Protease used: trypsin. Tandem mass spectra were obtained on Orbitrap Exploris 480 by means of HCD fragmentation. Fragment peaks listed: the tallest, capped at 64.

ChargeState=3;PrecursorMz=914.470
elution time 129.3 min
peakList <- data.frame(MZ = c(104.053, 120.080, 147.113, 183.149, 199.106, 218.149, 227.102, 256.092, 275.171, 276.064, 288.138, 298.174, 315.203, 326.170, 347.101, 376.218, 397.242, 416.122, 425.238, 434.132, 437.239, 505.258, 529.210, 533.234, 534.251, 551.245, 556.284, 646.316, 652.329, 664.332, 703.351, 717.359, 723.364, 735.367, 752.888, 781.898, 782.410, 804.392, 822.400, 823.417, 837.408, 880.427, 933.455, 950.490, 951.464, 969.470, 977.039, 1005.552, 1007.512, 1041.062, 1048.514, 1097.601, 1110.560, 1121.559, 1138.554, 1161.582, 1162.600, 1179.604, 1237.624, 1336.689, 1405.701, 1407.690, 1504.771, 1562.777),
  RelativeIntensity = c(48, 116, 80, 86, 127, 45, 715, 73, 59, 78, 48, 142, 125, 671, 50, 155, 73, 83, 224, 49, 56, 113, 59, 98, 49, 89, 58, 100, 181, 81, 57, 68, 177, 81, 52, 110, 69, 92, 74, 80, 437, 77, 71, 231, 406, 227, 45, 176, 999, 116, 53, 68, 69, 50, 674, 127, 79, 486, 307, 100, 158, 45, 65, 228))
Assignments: [(147.113, "y1"), (218.149, "y2"), (275.171, "y3"), (376.218, "y4"), (505.258, "y5"), (652.329, "y6"), (723.364, "y7"), (837.408, "y8"), (950.490, "y9"), (1007.512, "y10"), (1138.554, "y11"), (1237.624, "y12"), (1336.689, "y13"), (1562.777, "y15"), (781.898, "y15^2+"), (551.245, "b6"), (664.332, "b7"), (735.367, "b8"), (822.400, "b9"), (969.470, "b10"), (1179.604, "b12"), (1405.701, "b14"), (1504.771, "b15"), (533.234, "b6-H2O"), (646.316, "b7-H2O"), (717.359, "b8-H2O"), (804.392, "b9-H2O"), (951.464, "b10-H2O"), (1048.514, "b11-H2O"), (1161.582, "b12-H2O"), (199.106, "int. PE-CO"), (227.102, "int. PE"), (288.138, "int. VMG"), (326.170, "int. PEV"), (425.238, "int. PEVV"), (437.239, "int. PIPE"), (556.284, "int. PEVVM"), (104.053, "Imm-M"), (120.080, "Imm-F")]
Leading candidate: TGTAGYIASFPIPEVVMGINAFETGAK
Match probability: 0.99
Formula: C125H193N29O38S
Bond coverage: 19 of 26
Order not fixed by the main ion series: T1-Y6, P11-I12, P13-E14